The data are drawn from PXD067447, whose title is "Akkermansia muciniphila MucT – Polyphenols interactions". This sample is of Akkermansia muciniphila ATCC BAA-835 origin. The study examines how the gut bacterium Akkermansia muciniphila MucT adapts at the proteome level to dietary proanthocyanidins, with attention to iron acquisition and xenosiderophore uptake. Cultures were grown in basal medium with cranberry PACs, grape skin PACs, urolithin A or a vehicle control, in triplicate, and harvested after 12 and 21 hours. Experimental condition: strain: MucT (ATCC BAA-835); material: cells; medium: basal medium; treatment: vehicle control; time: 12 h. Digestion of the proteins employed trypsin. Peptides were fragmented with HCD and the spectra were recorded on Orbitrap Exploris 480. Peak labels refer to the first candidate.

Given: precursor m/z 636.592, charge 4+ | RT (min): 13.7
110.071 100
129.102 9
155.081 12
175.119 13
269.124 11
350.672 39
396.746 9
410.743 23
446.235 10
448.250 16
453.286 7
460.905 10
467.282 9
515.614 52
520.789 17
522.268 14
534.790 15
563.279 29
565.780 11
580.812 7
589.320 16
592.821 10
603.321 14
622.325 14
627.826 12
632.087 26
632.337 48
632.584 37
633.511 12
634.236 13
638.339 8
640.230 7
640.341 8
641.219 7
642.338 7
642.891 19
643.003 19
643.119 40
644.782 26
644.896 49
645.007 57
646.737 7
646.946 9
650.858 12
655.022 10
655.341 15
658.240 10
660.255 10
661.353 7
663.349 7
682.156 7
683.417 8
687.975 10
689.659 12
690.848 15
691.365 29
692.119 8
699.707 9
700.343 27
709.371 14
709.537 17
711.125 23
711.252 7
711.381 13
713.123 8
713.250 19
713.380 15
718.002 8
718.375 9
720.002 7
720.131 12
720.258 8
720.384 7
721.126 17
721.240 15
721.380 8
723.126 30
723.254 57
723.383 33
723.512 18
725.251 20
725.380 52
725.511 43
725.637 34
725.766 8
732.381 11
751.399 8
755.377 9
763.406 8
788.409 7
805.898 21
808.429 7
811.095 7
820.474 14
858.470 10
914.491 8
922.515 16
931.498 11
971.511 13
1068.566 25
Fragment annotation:
| m/z | ion |
|---|---|
| 110.071 | imm H |
| 175.119 | y(1) |
| 350.672 | y(6)++ |
| 410.743 | b(7)++ |
| 448.250 | y(4) |
| 460.905 | y(12)+++ |
| 467.282 | b(8)++ |
| 522.268 | y(9)++ |
| 563.279 | y(5) |
| 565.780 | y(10)++ |
| 622.325 | y(11)++ |
| 632.087 | prec-H2O++++ |
| 632.337 | prec-NH3++++ |
| 632.584 | prec-NH3++++ M+1 |
| 642.338 | b(11)-NH3++ |
| 650.858 | b(11)++ |
| 683.417 | b(6) |
| 690.848 | y(12)++ |
| 700.343 | y(6) |
| 732.381 | b(19)+++ |
| 755.377 | y(13)++ |
| 805.898 | y(14)++ |
| 820.474 | b(7) |
| 858.470 | b(15)++ |
| 922.515 | b(16)++ |
Sequence: LTQRIAHLTEHLSTNKHDVSSR (high, 99%)
PTMs: none
Formula: C107H179N37O35
Calculated monoisotopic mass: 2542.3364 Da
Intensity explained: 31%
Backbone bonds with an ion: 14 of 21
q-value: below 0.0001
Protein match: Small ribosomal subunit protein uS15 (rpsO, B2UNB0)
Precursor neutral mass: 2542.339 Da
Order taken from the database: L1-A6, T14-N15